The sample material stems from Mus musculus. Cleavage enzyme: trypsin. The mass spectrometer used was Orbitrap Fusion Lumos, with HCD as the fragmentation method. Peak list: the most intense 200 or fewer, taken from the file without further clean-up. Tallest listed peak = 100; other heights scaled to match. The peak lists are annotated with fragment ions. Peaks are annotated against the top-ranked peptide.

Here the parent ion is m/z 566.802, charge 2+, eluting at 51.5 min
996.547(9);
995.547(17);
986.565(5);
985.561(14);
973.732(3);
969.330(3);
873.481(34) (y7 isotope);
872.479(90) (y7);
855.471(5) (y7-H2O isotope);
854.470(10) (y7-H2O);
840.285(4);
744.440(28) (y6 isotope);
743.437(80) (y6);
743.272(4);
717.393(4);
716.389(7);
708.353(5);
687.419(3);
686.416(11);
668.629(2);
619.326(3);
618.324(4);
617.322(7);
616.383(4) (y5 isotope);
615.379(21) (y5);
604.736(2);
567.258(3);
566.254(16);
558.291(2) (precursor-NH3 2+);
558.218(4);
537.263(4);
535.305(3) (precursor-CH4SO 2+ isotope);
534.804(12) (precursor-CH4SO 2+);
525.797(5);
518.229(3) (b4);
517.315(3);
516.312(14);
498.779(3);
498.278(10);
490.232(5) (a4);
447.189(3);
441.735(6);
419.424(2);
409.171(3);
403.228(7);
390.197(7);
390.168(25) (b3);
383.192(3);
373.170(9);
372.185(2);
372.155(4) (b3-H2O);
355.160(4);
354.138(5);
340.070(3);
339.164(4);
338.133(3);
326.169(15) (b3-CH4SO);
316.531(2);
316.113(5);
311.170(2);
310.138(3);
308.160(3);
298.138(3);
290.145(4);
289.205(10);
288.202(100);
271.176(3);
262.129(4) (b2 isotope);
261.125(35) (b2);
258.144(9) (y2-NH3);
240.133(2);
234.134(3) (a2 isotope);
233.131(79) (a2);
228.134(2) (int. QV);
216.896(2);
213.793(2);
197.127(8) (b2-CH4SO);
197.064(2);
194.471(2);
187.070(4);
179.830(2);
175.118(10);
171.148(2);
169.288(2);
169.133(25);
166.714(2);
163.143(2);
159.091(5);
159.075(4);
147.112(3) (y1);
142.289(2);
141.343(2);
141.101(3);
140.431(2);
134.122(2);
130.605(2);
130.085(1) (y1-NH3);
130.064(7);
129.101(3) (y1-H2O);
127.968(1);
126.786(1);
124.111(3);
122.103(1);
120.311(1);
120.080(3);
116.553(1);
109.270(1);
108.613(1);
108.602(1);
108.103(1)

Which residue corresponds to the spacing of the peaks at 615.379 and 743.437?
The gap comes to 128.058. The residue that fits is glutamine (Q), residue mass 128.059.

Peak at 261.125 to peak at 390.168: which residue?
Gap 129.043: glutamate (E), residue mass 129.043.

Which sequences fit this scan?
* LM(ox)EQLQVQK, probability 0.85
* none of these, probability 0.15

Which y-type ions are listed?
y1, y5, y6 and y7.